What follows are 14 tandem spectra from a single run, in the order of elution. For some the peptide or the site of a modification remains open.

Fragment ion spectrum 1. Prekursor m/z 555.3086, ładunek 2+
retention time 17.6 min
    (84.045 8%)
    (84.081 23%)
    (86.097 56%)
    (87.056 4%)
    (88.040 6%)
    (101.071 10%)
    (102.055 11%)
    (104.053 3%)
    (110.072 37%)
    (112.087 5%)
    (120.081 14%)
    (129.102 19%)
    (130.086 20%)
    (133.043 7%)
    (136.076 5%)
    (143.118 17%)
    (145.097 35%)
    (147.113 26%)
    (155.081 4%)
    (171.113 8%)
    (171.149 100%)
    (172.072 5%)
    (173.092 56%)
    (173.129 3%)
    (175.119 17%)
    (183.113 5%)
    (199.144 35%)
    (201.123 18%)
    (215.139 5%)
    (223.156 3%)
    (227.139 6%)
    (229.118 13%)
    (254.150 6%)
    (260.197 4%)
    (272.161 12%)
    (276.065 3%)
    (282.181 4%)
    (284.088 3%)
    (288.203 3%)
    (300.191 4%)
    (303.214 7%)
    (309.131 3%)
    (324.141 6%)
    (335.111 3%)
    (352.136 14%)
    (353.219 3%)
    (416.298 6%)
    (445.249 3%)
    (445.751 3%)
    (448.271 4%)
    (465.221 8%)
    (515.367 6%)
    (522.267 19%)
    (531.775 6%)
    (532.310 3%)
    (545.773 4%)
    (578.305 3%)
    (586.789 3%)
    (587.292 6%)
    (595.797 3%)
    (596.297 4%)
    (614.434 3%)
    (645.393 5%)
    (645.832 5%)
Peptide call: [+43.0058]-GNHLIGNTIK
How sure: moderate, 70%
Peak annotations: 147.11 y1 +K; 260.20 y2 +I; 532.31 y5 +GNT; 645.39 y6 +I; 448.27 y8^2 +HL; 352.14 b3 +[+43.0058]-GNH; 465.22 b4 +L; 578.31 b5 +I; 129.10 y1-H2O; 130.09 y1-NH3; 335.11 b3-NH3; 324.14 a3; 84.08 imm K-NH3; 86.10 imm L/I; 87.06 imm N; 110.07 imm H

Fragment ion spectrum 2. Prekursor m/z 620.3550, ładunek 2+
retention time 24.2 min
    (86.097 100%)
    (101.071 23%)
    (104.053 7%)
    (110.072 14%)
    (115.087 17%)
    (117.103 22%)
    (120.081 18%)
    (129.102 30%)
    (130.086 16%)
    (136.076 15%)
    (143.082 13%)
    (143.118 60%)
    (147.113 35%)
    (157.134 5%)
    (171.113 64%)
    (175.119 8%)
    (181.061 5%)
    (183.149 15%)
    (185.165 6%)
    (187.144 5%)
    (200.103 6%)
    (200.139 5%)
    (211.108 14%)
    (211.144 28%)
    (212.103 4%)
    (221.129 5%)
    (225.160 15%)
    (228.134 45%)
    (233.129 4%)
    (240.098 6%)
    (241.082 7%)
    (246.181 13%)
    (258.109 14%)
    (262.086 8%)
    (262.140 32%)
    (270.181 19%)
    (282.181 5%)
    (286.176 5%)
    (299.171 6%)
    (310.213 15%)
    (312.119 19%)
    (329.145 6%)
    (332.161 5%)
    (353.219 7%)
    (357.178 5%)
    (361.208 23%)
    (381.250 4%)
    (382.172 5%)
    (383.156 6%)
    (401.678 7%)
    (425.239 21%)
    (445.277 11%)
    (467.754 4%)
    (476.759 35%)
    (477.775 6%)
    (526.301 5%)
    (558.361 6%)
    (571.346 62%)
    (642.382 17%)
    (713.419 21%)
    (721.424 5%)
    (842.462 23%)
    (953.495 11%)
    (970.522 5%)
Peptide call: GLVQEAAPLVDK
How sure: very high, 99%
Monoisotopic mass: 1238.6871 Da; Mass error: +6.8 ppm; Residues whose order the peaks leave open: G1-L2, P8-L9
Peak annotations: 147.11 y1 +K; 262.14 y2 +D; 361.21 y3 +V; 571.35 y5 +PL; 642.38 y6 +A; 713.42 y7 +A; 842.46 y8 +E; 970.52 y9 +Q; 171.11 b2 +GL; 270.18 b3 +V; 129.10 y1-H2O; 130.09 y1-NH3; 953.50 y9-NH3; 476.76 y9-H2O^2; 143.12 a2; 115.09 int. AA-CO; 143.08 int. AA; 183.15 int. PL-CO; 200.14 int. VQ-CO; 211.14 int. PL; 228.13 int. VQ; 240.10 int. QE-H2O; 258.11 int. QE; 282.18 int. APL; 310.21 int. PLV; 329.15 int. QEA; 353.22 int. AAPL; 357.18 int. VQE; 381.25 int. APLV; 425.24 int. PLVD; 86.10 imm L/I; 101.07 imm Q

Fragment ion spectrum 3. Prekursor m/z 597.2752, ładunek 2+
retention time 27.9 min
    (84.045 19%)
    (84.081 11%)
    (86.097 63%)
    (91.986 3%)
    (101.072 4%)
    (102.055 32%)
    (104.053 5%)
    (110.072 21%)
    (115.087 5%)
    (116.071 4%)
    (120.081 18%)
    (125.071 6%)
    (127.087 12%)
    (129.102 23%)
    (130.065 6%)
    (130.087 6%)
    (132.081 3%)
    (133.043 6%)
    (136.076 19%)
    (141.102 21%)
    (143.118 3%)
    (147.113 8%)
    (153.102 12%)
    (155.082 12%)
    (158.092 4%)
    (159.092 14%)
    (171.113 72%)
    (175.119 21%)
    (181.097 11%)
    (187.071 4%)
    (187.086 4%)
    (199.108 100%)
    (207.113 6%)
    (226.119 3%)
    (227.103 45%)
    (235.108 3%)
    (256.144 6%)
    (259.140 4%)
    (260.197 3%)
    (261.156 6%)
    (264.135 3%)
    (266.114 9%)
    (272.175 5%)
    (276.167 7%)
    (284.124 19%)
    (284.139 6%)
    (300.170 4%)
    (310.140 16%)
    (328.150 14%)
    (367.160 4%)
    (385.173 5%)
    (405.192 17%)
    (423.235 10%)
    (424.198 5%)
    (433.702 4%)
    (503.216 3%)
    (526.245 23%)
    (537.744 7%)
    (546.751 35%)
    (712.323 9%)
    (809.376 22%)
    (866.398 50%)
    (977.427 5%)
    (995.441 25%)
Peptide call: TPEGPWCFTR
How sure: very high, 99%
Monoisotopic mass: 1192.5335 Da; Mass error: +1.9 ppm; Residues whose order the peaks leave open: none
Peak annotations: 175.12 y1 +R; 276.17 y2 +T; 423.24 y3 +F; 526.25 y4 +C; 712.32 y5 +W; 809.38 y6 +P; 405.19 y6^2; 866.40 y7 +G; 433.70 y7^2; 995.44 y8 +E; 546.75 y9^2 +P; 199.11 b2 +TP; 328.15 b3 +E; 385.17 b4 +G; 158.09 y1-NH3; 259.14 y2-NH3; 977.43 y8-H2O; 537.74 y9-H2O^2; 181.10 b2-H2O; 310.14 b3-H2O; 367.16 b4-H2O; 171.11 a2; 127.09 int. GP-CO; 155.08 int. GP; 187.07 int. EG; 227.10 int. PE; 256.14 int. PW-CO; 266.11 int. PEG-H2O; 284.12 int. PEG; 284.14 int. PW; 84.05 imm E-H2O; 102.06 imm E; 120.08 imm F; 159.09 imm W

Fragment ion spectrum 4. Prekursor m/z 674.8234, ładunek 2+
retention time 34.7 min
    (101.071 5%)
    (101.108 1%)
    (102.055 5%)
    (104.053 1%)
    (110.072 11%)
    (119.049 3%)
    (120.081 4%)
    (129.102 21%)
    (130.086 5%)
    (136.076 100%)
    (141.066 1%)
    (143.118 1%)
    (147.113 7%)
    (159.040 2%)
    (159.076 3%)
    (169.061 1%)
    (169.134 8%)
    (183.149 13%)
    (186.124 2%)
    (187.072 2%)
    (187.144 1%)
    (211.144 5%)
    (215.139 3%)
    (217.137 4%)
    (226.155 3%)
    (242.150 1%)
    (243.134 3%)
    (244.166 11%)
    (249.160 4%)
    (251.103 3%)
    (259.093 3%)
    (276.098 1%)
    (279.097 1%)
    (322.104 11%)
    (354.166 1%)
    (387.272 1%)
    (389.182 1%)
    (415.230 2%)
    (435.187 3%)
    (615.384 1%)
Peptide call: [+43.0058]-DYIEELQGNPK
How sure: high, 90%
Monoisotopic mass: 1347.6307 Da; Mass error: +1.2 ppm; Residues whose order the peaks leave open: E4-Q7, G8-N9
Peak annotations: 147.11 y1 +K; 244.17 y2 +P; 415.23 y4 +GN; 159.04 b1 +[+43.0058]-D; 322.10 b2 +Y; 435.19 b3 +I; 129.10 y1-H2O; 130.09 y1-NH3; 226.16 y2-H2O; 215.14 int. IE-CO; 242.15 int. LQ; 243.13 int. IE; 259.09 int. EE; 101.07 imm Q; 101.11 imm K; 102.06 imm E; 136.08 imm Y

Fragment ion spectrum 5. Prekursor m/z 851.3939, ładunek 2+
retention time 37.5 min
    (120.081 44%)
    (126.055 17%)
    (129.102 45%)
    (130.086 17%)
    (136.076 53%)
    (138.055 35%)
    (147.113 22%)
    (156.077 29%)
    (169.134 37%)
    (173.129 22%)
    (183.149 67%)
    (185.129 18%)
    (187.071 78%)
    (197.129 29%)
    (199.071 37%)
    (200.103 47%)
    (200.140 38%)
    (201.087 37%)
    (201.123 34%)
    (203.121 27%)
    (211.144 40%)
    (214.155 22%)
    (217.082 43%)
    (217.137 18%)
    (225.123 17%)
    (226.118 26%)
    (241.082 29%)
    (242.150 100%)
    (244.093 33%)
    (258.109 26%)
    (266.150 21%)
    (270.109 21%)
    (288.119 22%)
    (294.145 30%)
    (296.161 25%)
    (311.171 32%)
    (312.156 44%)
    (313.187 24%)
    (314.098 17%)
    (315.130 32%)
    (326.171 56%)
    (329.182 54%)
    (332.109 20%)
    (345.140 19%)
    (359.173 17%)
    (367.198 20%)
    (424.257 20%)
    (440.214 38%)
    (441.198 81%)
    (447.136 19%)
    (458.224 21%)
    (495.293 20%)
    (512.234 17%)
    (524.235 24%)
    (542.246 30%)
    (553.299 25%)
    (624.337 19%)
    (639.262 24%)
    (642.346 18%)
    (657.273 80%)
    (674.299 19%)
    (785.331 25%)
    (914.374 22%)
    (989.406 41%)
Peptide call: ESLQLAAPIDDTDQEG
How sure: high, 90%
Monoisotopic mass: 1700.7741 Da; Mass error: -0.5 ppm; Residues whose order the peaks leave open: E1-S2, L3-Q4, L5-A6, P8-G16
Peak annotations: 989.41 y9; 217.08 b2 +ES; 458.22 b4 +LQ; 642.35 b6 +LA; 187.07 y2-H2O; 315.13 y3-H2O; 199.07 b2-H2O; 312.16 b3-H2O; 440.21 b4-H2O; 441.20 b4-NH3; 553.30 b5-H2O; 624.34 b6-H2O; 311.17 int. SLQ-H2O; 313.19 int. QLA; 314.10 int. DDT-H2O; 326.17 int. PID; 329.18 int. SLQ; 332.11 int. DDT; 345.14 int. TDQ; 447.14 int. DDTD; 542.25 int. PIDDT; 657.27 int. PIDDTD

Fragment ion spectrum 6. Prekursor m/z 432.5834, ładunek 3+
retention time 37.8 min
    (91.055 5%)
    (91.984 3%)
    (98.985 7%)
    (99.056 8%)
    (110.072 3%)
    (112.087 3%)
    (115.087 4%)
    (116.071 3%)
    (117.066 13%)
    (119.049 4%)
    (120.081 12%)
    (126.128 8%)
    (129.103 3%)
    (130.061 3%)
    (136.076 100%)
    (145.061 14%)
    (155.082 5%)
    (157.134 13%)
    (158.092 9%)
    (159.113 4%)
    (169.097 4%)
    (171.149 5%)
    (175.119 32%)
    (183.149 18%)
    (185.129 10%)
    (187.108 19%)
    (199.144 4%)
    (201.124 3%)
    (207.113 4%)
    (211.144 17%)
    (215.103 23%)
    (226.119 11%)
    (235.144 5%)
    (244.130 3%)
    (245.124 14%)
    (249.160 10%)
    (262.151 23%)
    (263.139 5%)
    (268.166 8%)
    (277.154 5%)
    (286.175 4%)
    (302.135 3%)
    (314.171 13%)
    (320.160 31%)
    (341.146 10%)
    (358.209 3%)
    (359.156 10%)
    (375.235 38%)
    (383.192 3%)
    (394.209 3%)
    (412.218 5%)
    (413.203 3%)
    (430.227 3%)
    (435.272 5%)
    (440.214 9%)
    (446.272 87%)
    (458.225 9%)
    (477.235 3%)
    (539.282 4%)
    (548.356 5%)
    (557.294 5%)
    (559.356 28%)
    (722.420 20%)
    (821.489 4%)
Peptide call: GSVDVIYLALSR isolated at M+3
How sure: low, 50%
Alternative assignments: GSVDVLYLALSR isolated at M+3 [low, 50%]
The I/L forms fit the peaks equally well.
Peak annotations, taking the likeliest candidate: 175.12 y1 +R; 262.15 y2 +S; 375.24 y3 +L; 446.27 y4 +A; 559.36 y5 +L; 722.42 y6 +Y; 145.06 b2 +GS; 244.13 b3 +V; 359.16 b4 +D; 458.23 b5 +V; 158.09 y1-NH3; 245.12 y2-NH3; 358.21 y3-NH3; 226.12 b3-H2O; 341.15 b4-H2O; 440.21 b5-H2O; 117.07 a2; 430.23 a5; 157.13 int. LA-CO; 159.11 int. SV-CO; 169.10 int. SV-H2O; 185.13 int. LA; 187.11 int. SV; 201.12 int. LS; 215.10 int. VD; 249.16 int. IY-CO; 277.15 int. IY; 302.14 int. SVD; 314.17 int. VDV; 112.09 imm R-NH3; 136.08 imm Y

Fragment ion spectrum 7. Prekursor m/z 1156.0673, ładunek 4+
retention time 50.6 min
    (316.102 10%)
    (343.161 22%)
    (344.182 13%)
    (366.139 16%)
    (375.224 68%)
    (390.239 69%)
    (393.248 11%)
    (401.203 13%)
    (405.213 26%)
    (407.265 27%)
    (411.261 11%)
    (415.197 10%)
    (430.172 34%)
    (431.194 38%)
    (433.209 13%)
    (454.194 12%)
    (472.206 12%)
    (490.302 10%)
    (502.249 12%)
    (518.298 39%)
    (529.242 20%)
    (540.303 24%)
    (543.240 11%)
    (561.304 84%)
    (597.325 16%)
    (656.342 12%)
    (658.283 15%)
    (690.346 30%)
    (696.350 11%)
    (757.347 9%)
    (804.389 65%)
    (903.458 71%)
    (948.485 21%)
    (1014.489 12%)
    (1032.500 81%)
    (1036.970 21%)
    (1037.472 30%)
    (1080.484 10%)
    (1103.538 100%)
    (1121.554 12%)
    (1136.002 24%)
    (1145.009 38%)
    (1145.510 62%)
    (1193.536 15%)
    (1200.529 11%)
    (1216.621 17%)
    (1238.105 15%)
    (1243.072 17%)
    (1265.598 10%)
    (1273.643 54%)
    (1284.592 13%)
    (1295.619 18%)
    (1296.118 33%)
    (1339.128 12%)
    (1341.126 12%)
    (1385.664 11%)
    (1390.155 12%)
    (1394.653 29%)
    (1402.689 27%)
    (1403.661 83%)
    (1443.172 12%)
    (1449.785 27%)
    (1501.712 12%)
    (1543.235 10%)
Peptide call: LYLQPGFEPKPEFVHQSQDAYDSEPVTLEGLAEVNEWVEK isolated at M+3
How sure: high, 90%
Monoisotopic mass: 4617.2228 Da; Residues whose order the peaks leave open: L1-L3, P5-E8, P9-Y21, P25-V26, T27-L28, V38-K40
Peak annotations: 375.22 y3 +VEK; 561.30 y4 +W; 690.35 y5 +E; 804.39 y6 +N; 903.46 y7 +V; 1032.50 y8 +E; 1103.54 y9 +A; 1216.62 y10 +L; 1273.64 y11 +G; 1402.69 y12 +E; 390.24 b3 +LYL; 518.30 b4 +Q; 948.49 b8; 1238.11 b21^2; 1295.62 b22^2 +D; 1339.13 b23^2 +S; 1403.66 b24^2 +E; 1501.71 b26^2 +PV; 1014.49 y8-H2O; 1385.66 y12-NH3; 1394.65 b24-H2O^2; 1443.17 b25-H2O^2; 1543.24 b27-H2O^2; 490.30 a4; 343.16 int. EVN; 344.18 int. TLE; 401.20 int. TLEG; 405.21 int. YLQ; 411.26 int. PVTL; 415.20 int. EWV; 430.17 int. NEW; 431.19 int. PGFE; 472.21 int. EVNE; 529.24 int. VNEW; 540.30 int. PVTLE; 597.33 int. PVTLEG; 656.34 int. PGFEPK; 1296.12 b22^2+i

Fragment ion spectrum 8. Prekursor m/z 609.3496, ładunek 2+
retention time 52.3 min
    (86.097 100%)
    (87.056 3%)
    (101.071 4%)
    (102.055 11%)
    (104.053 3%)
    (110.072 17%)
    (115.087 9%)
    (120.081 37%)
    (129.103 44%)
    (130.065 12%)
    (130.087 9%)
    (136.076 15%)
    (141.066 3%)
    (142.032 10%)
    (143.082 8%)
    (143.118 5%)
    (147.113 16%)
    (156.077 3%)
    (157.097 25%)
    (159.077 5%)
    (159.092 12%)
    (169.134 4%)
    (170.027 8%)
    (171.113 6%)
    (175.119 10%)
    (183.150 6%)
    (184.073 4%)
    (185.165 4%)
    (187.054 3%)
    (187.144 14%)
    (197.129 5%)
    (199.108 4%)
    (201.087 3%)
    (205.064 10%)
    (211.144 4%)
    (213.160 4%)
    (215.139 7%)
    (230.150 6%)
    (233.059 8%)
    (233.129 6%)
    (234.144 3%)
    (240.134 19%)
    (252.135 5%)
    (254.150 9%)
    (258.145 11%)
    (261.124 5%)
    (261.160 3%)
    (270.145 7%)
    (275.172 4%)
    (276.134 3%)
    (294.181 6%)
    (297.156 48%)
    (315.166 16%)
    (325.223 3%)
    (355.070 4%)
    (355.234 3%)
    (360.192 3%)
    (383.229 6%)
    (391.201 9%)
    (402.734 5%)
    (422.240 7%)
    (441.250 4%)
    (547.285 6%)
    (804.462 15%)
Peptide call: [+43.0058]-LTGVPTALFQK
How sure: high, 85%
Monoisotopic mass: 1216.6816 Da; Mass error: +2.5 ppm; Residues whose order the peaks leave open: P5-L8
Peak annotations: 147.11 y1 +K; 275.17 y2 +Q; 422.24 y3 +F; 804.46 y7; 402.73 y7^2; 157.10 b1 +[+43.0058]-L; 258.15 b2 +T; 315.17 b3 +G; 130.09 y1-NH3; 240.13 b2-H2O; 297.16 b3-H2O; 129.10 a1; 230.15 a2; 141.07 int. TG-H2O; 159.08 int. TG; 169.13 int. VP-CO; 171.11 int. PT-CO; 197.13 int. VP; 199.11 int. PT; 252.14 int. PTA-H2O; 254.15 int. GVP; 261.16 int. LF; 270.15 int. PTA; 276.13 int. FQ; 383.23 int. PTAL; 86.10 imm L/I; 101.07 imm Q; 120.08 imm F

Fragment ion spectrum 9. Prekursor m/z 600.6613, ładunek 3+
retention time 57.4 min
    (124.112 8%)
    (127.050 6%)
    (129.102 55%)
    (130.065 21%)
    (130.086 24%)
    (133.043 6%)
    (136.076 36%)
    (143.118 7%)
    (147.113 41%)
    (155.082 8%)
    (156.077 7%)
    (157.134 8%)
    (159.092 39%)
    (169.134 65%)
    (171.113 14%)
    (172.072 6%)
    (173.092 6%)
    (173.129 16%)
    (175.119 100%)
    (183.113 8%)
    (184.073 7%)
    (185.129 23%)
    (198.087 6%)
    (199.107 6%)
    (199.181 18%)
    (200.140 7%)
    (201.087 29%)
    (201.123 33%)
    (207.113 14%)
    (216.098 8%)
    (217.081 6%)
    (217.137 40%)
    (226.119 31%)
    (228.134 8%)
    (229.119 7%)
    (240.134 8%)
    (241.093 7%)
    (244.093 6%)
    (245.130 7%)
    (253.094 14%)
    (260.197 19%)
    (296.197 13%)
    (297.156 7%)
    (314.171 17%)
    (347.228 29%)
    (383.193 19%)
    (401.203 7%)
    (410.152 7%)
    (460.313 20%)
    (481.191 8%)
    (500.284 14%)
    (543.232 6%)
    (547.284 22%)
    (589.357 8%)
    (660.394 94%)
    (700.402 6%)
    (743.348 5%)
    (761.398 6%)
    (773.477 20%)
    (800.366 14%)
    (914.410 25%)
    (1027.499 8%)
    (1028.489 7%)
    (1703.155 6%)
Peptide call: [+43.0058]-SQFHSLGNLIAELSLK
How sure: moderate, 70%
Peak annotations: 147.11 y1 +K; 260.20 y2 +L; 347.23 y3 +S; 460.31 y4 +L; 589.36 y5 +E; 660.39 y6 +A; 773.48 y7 +I; 543.23 b4; 743.35 b6 +SL; 800.37 b7 +G; 914.41 b8 +N; 1027.50 b9 +L; 129.10 y1-H2O; 130.09 y1-NH3; 241.09 b2-H2O; 314.17 int. IAE; 401.20 int. AELS

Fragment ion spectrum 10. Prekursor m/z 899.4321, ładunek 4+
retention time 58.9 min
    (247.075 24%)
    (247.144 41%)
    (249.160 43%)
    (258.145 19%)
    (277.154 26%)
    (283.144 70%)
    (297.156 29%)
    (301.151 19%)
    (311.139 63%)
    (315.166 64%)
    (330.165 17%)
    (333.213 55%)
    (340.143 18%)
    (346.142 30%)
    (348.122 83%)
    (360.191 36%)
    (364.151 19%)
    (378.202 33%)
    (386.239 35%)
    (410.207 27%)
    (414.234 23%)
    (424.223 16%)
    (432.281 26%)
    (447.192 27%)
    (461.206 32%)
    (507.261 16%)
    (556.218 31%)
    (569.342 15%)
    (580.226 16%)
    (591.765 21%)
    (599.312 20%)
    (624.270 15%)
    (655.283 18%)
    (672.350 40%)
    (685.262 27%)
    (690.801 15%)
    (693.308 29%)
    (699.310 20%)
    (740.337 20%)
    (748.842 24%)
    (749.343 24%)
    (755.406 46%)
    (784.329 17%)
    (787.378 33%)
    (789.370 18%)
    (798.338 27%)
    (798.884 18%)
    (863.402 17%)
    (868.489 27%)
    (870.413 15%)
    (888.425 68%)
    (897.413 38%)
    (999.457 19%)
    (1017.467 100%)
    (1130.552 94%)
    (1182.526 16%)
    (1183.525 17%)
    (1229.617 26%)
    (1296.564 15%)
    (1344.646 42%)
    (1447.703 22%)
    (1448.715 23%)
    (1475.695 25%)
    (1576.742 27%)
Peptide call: LSNVNQMEHGETGVVFYLTMDVLETDCHVVSK
How sure: very high, 98%
Monoisotopic mass: 3593.6840 Da; Mass error: +4.2 ppm; Residues whose order the peaks leave open: L1-N3, N5-M7, E8-G13, V15-L18, T25-D26, V30-K32
Peak annotations: 333.21 y3 +VSK; 432.28 y4 +V; 569.34 y5 +H; 672.35 y6 +C; 888.43 y8 +TD; 1017.47 y9 +E; 1130.55 y10 +L; 1229.62 y11 +V; 1344.65 y12 +D; 1475.70 y13 +M; 1576.74 y14 +T; 315.17 b3 +LSN; 414.23 b4 +V; 787.38 b7 +NQM; 699.31 b13^2; 748.84 b14^2 +V; 870.41 y8-H2O; 999.46 y9-H2O; 297.16 b3-H2O; 690.80 b13-NH3^2; 740.34 b14-NH3^2; 789.37 b15-H2O^2; 863.40 b16-NH3^2; 386.24 a4; 247.08 int. MD; 247.14 int. VF; 249.16 int. YL-CO; 258.15 int. TGV; 277.15 int. YL; 283.14 int. FY-CO; 301.15 int. SNV; 311.14 int. FY; 340.14 int. CHV; 346.14 int. MDV; 348.12 int. TMD; 360.19 int. YLT-H2O; 378.20 int. YLT; 410.21 int. VFY; 424.22 int. FYL; 447.19 int. TMDV; 461.21 int. LTMD; 749.34 b14^2+i

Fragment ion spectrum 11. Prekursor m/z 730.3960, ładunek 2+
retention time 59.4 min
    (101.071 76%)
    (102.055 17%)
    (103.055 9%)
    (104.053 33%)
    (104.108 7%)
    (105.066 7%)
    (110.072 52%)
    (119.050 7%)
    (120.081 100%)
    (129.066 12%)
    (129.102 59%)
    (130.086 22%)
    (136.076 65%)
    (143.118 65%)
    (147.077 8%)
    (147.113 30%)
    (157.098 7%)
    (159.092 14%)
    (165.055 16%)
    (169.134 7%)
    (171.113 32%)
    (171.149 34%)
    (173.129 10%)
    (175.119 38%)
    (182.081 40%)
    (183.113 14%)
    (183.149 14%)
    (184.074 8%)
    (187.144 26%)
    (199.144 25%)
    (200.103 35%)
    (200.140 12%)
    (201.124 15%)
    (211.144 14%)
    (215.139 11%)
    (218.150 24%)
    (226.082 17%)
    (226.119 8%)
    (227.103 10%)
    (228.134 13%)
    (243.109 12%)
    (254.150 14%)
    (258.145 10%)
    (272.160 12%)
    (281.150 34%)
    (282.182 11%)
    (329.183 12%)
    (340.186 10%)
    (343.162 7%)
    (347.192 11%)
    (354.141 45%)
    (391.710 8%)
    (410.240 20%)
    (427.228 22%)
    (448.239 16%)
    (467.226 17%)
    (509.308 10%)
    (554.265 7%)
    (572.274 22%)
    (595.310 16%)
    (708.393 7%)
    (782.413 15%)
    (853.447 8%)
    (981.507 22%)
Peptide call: MPELTPLAQVVVY
How sure: high, 90%
Monoisotopic mass: 1458.7792 Da; Mass error: -1.2 ppm; Residues whose order the peaks leave open: M1-T5, P6-L7
Peak annotations: 182.08 y1 +Y; 281.15 y2 +V; 572.27 b5; 782.41 b7 +PL; 853.45 b8 +A; 981.51 b9 +Q; 554.27 b5-H2O; 101.07 imm Q; 102.06 imm E; 104.05 imm M; 136.08 imm Y

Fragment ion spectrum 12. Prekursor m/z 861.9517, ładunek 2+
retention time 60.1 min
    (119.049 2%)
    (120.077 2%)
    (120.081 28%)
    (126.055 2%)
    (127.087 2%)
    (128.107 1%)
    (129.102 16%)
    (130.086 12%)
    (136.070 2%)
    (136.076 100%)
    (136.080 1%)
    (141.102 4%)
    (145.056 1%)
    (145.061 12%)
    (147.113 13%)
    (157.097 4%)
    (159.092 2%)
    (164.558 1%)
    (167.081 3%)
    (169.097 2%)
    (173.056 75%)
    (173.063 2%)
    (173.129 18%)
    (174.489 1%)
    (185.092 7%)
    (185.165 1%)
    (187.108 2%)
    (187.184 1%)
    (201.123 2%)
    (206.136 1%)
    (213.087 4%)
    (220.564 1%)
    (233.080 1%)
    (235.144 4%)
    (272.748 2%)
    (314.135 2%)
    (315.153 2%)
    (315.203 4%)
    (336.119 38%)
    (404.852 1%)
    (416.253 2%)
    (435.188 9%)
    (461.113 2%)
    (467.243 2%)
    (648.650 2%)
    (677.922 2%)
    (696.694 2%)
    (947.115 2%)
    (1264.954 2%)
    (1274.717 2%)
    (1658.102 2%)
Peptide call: [+43.0058]-EYVLPSFEVSLTPAK
How sure: very low, 30%
Peak annotations: 147.11 y1 +K; 315.20 y3 +PA; 416.25 y4 +T; 173.06 b1 +[+43.0058]-E; 336.12 b2 +Y; 435.19 b3 +V; 129.10 y1-H2O; 130.09 y1-NH3; 201.12 y2-NH3; 145.06 a1; 141.10 int. PA-CO; 157.10 int. PS-CO; 167.08 int. PS-H2O; 169.10 int. PA; 185.09 int. PS; 187.11 int. VS; 120.08 imm F; 136.08 imm Y

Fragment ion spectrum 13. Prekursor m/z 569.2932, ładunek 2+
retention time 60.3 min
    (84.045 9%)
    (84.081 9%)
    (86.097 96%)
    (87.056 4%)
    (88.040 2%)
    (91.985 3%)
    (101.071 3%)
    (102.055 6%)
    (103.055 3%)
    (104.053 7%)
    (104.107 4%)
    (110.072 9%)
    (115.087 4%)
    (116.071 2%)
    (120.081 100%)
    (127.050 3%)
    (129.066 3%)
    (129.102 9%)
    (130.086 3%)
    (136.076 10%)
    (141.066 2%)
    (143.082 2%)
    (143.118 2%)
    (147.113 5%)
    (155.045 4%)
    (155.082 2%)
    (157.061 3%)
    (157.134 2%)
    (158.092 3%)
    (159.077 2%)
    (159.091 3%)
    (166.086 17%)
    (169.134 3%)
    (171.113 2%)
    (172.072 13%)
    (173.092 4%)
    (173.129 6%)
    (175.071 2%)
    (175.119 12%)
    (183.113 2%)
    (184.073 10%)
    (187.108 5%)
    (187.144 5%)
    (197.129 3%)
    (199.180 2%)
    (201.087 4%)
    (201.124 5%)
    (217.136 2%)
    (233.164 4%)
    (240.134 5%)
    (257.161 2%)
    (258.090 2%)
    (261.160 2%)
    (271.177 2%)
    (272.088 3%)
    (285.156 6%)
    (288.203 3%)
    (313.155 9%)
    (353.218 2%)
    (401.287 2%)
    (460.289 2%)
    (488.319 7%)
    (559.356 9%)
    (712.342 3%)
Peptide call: AGPC[+57.0215]IGGVIFF
How sure: very low, 30%
Peak annotations: 166.09 y1 +F; 313.16 y2 +F; 129.07 b2 +AG; 712.34 b8; 101.07 a2; 143.12 int. IG-CO; 155.08 int. GP; 171.11 int. IG; 233.16 int. IF-CO; 258.09 int. PC[+57.0215]; 261.16 int. IF; 86.10 imm L/I; 120.08 imm F

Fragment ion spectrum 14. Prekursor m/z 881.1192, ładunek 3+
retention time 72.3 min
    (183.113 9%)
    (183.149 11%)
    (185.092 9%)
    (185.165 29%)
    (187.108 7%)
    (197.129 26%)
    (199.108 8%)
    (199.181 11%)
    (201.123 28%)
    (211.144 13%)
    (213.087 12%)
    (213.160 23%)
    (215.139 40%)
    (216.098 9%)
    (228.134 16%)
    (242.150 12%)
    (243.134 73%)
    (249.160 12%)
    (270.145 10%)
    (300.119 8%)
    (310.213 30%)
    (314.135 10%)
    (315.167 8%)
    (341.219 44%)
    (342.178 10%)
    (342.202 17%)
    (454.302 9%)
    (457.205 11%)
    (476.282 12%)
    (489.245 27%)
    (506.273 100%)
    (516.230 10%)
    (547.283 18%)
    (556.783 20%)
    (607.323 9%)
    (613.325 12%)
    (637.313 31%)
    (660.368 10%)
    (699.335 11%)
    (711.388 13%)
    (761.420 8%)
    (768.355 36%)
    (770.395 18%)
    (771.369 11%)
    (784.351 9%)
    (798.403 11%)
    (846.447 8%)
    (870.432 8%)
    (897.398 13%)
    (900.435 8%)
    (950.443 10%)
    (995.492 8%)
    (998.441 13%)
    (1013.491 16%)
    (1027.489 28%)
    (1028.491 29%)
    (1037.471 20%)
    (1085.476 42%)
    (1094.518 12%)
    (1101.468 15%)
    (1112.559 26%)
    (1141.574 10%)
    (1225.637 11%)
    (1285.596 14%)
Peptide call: LEVGGQDVTNVLLTVSTEM[+15.9949]MPSFR isolated at M+2
How sure: high, 90%
Monoisotopic mass: 2638.2982 Da; Residues whose order the peaks leave open: L1-E2, G4-Q6, T9-N10, L13-V15, S16-T17, P21-R24
Peak annotations: 506.27 y4; 637.31 y5 +M; 784.35 y6 +M[+15.9949]; 457.21 y7^2 +E; 1101.47 y9 +ST; 1028.49 y18^2; 243.13 b2 +LE; 342.20 b3 +V; 699.34 b7; 798.40 b8 +V; 1013.49 b10 +TN; 1112.56 b11 +V; 1225.64 b12 +L; 489.25 y4-NH3; 950.44 y8-CH4SO; 1037.47 y9-CH4SO; 995.49 b10-H2O; 215.14 a2; 315.17 int. VTN; 342.18 int. VGGQ

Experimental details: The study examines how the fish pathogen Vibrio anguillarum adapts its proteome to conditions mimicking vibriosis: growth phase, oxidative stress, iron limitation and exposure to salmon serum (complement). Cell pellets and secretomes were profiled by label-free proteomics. Recorded for this sample: organism: Vibrio anguillarum. Cleaved with trypsin. The spectra come from Q Exactive, and fragmentation was by HCD.